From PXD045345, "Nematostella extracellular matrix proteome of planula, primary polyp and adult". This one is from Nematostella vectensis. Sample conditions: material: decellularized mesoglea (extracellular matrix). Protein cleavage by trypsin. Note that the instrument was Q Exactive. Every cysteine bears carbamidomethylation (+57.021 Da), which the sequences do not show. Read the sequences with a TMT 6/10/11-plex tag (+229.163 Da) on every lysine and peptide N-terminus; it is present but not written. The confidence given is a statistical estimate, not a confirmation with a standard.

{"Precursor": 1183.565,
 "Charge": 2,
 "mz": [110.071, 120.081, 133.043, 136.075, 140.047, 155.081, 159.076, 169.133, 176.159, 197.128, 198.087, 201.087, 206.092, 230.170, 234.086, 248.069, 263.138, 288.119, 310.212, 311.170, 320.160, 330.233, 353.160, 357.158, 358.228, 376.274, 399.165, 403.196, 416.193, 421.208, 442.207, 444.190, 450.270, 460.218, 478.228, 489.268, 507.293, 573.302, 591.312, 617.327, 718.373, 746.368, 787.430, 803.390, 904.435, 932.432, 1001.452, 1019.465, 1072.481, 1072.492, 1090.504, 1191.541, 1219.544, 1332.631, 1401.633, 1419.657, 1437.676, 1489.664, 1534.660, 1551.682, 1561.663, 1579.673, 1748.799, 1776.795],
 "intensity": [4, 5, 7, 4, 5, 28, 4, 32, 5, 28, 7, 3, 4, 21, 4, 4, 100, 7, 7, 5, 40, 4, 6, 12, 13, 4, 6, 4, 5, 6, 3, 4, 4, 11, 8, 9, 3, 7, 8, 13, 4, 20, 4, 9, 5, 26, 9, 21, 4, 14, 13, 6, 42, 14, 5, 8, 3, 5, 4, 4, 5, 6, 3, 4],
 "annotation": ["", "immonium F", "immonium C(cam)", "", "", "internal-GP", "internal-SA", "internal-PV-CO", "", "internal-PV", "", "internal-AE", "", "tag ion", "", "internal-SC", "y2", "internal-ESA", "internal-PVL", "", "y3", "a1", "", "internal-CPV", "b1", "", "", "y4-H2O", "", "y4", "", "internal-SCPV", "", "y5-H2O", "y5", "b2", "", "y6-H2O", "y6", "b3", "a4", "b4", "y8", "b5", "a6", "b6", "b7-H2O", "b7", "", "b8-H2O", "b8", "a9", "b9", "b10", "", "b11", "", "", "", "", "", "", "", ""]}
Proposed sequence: QMQEGESAELSCPVLGTGPF, probability 0.99
Mods: only the fixed ones; Theoretical neutral mass: 2365.1133 Da; Share of listed intensity explained: 84%; Backbone bonds with an ion: 17 of 19; Protein match: Perlecan-like protein (NEMVEDRAFT_v1g213715, A7SKK7); Location: 14-33; Observed mass: 2365.115 Da; Termini: one end was not made by the enzyme